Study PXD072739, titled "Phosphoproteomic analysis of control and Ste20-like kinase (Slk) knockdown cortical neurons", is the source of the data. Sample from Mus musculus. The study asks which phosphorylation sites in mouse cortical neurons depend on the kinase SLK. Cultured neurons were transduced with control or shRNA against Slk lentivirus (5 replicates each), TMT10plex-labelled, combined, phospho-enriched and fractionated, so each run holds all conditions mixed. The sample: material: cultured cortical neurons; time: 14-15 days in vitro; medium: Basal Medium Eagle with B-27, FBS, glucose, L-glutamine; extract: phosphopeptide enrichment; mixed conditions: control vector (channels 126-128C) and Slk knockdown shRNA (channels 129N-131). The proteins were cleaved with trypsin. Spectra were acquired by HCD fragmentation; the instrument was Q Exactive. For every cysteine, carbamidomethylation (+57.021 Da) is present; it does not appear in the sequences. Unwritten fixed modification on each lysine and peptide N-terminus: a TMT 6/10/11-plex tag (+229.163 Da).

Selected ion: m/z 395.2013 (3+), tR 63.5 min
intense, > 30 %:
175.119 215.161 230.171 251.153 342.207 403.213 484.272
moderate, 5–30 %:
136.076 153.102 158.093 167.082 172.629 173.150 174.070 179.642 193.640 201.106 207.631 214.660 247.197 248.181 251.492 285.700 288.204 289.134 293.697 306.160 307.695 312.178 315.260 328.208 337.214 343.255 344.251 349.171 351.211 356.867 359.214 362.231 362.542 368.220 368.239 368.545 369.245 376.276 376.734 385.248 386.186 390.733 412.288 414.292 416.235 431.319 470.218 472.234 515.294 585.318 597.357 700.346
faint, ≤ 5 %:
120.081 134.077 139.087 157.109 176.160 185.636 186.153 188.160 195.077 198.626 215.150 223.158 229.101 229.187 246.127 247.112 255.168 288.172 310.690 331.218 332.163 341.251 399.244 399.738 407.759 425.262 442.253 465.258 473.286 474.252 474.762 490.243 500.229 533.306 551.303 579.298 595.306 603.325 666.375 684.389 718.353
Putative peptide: RDLS[Phospho]PMR
Confidence in the match: 99%
Modifications: phosphorylation on S4
Calculated mass: 1182.5783 Da
Precursor mass error: +3.2 ppm
Matched intensity: 48%
Bonds covered: 6 of 6
Neutral mass: 1182.582 Da
Assigned peaks: 251.15 b2++, 175.12 y1, 484.27 b2-NH3, 230.17 intact tag, 403.21 y3, 342.21 b4-H3PO4++, 193.64 b1++, 158.09 y1-NH3, 306.16 y2, 362.54 precursor-H3PO4+++, 390.73 b5-H3PO4++, 289.13 y2-NH3, 201.11 int PM-CO, 386.19 y3-NH3, 307.70 b3++, 472.23 y4-H3PO4, 585.32 y5-H3PO4, 597.36 b3-NH3, 700.35 y6-H3PO4, 229.10 int PM, 157.11 y1-H2O